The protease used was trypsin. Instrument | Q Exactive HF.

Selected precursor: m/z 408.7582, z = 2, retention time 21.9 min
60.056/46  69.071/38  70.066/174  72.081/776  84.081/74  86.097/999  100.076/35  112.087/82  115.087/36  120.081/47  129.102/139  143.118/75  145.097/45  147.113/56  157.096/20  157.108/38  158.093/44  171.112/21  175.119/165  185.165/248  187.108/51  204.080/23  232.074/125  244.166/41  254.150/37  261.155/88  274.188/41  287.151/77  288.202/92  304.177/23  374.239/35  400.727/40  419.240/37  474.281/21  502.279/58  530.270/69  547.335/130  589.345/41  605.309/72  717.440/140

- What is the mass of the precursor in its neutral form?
  815.502 Da, the result of (m/z minus 1.00728) times 2.

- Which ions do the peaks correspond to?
  147.11,y1 +K
244.17,y2 +P
547.34,y4 +FR
717.44,y6 +GI
157.10,b2 +VG
129.10,a2
143.12,int. GI-CO
171.11,int. GI
304.18,int. FR
474.28,int. GIFR
70.07,Imm-P
72.08,Imm-V
84.08,Imm-K-NH3
86.10,Imm-L/I
112.09,Imm-R-NH3
120.08,Imm-F

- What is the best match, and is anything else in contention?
  VGIFRPK [0.95]

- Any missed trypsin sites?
  Count: 0.

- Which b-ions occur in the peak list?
  b2.